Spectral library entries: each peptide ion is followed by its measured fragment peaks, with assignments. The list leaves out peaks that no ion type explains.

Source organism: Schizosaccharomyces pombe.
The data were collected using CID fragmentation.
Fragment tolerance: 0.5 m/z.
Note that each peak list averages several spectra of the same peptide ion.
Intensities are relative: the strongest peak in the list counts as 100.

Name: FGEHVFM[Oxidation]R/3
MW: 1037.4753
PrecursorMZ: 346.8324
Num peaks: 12
120.10 15 imm. F
205.20 3 b2+
284.50 9 y4++
322.20 6 y2+
353.40 6 y5++
408.90 12 y6-H2O++
446.40 100 y7++
469.30 13 y3+
470.30 3 y3+ 13C
471.20 8 b4+
472.30 1 b4+ 13C
568.40 3 y4+
Confidence: very high, 99%

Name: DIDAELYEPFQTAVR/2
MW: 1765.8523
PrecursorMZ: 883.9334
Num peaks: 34
415.10 3 b4+
446.30 7 y4+
544.30 8 b5+
574.40 3 y5+
639.30 3 b6-H2O+
657.30 19 b6+
658.20 4 b6+ 13C
721.50 3 y6+
770.00 3 y13++
802.40 6 b7-H2O+
818.50 100 y7+
819.50 28 y7+ 13C
820.40 38 b7+
821.40 12 b7+ 13C
921.40 3 a8+
929.50 4 y8-H2O+
931.40 7 b8-H2O+
932.50 4 b8-H2O+ 13C
947.50 70 y8+
948.60 25 y8+ 13C
949.40 45 b8+
950.40 12 b8+ 13C
1110.50 50 y9+
1111.60 17 y9+ 13C
1193.50 4 b10+
1205.60 2 y10-H2O+
1223.60 18 y10+
1224.70 8 y10+ 13C
1321.50 7 b11+
1322.60 4 b11+ 13C
1422.60 4 b12+
1423.40 2 b12+ 13C
1592.70 9 b14+
1593.70 5 b14+ 13C
Confidence: very high, 99%

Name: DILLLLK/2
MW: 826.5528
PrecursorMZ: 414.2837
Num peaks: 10
201.10 41 a2+
229.10 23 b2+
260.10 3 y2+
342.20 4 b3+
373.30 4 y3+
455.30 2 b4+
486.50 10 y4+
599.40 100 y5+
600.50 9 y5+ 13C
681.50 2 b6+
Confidence: very high, 99%